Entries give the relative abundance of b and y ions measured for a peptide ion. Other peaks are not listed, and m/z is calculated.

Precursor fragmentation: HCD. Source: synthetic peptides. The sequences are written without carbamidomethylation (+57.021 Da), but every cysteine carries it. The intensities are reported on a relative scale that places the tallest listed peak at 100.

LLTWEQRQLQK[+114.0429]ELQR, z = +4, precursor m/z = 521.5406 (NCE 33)
<785.426, 100> "y11²⁺"; <720.905, 32> "y10²⁺"; <878.466, 31> "y12²⁺"; <545.304, 17> "y4"; <416.262, 15> "y3"; <787.442, 15> "y5"; <227.175, 14> "b2"; <619.662, 14> "y13³⁺";
<656.876, 10> "y9²⁺"; <175.119, 8> "y1"; <928.990, 8> "y13²⁺"; <915.501, 7> "y6"; <303.178, 6> "y2"; <585.980, 6> "y12³⁺"; <394.225, 3> "y5²⁺"; <458.254, 2> "y6²⁺";
<648.857, 2> "b10²⁺"; <328.223, 1> "b3"; <514.796, 1> "y7²⁺"; <528.285, 1> "b8²⁺"; <1028.585, 1> "y7"

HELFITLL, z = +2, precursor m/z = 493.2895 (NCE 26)
<741.393, 100> "b6"; <245.186, 52> "y2"; <640.345, 52> "b5"; <132.102, 50> "y1"; <527.261, 43> "b4"; <854.477, 40> "b7"; <371.200, 17> "b6²⁺"; <267.109, 12> "b2";
<380.193, 12> "b3"; <320.676, 3> "b5²⁺"; <346.234, 3> "y3"

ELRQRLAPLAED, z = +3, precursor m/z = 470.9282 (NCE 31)
<574.849, 100> "b10²⁺"; <639.370, 67> "b11²⁺"; <539.330, 57> "b9²⁺"; <134.045, 42> "y1"; <434.262, 16> "b7²⁺"; <263.087, 4> "y2"; <482.788, 4> "b8²⁺"; <399.235, 2> "b3";
<342.201, 1> "b5²⁺"

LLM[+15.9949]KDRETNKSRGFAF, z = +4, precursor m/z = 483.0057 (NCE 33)
<166.086, 100> "y1"; <568.283, 28> "y14³⁺"; <605.977, 22> "y15³⁺"; <588.646, 20> "b15³⁺"; <227.175, 14> "b2"; <778.402, 14> "y13²⁺"; <564.966, 12> "b14³⁺"; <684.346, 12> "y6";
<237.123, 9> "y2"; <519.271, 9> "y13³⁺"; <714.355, 5> "y12²⁺"; <559.287, 4> "b9²⁺"; <656.841, 4> "y11²⁺"; <846.946, 4> "b14²⁺"; <514.270, 3> "y9²⁺"; <597.314, 3> "y5";
<617.333, 3> "b5"; <812.441, 3> "y7"; <406.724, 2> "y7²⁺"; <476.572, 2> "y12³⁺"; <496.937, 2> "b12³⁺"; <502.266, 2> "b8²⁺"; <515.944, 2> "b13³⁺"; <851.920, 2> "y14²⁺";
<374.211, 1> "b3"